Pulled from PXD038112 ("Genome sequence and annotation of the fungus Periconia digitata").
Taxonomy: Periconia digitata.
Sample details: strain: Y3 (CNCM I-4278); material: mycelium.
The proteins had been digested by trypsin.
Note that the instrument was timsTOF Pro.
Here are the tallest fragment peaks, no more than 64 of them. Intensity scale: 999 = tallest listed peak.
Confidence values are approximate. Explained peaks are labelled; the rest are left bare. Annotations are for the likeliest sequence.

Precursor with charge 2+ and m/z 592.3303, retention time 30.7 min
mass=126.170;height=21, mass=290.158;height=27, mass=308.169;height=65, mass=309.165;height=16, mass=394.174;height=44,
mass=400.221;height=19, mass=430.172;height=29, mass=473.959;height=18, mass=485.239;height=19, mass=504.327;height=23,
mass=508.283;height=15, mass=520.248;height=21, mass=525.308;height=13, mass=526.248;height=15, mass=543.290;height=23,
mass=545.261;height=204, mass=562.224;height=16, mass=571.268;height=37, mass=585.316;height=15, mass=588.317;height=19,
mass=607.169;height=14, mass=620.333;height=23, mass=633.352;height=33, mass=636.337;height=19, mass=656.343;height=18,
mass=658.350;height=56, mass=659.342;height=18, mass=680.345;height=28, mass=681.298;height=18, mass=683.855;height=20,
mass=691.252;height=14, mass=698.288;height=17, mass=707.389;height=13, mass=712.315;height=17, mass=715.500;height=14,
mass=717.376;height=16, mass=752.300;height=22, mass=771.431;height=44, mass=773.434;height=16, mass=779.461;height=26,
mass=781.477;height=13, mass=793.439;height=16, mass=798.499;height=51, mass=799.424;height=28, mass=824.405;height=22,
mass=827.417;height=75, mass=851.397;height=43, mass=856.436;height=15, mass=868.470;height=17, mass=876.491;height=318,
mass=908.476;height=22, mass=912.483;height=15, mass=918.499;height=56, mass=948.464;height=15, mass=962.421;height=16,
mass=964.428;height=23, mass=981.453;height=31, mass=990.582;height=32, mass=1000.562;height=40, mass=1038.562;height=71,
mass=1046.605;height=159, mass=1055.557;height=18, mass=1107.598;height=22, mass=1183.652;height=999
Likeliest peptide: not identified
Measured neutral mass: 1182.646 Da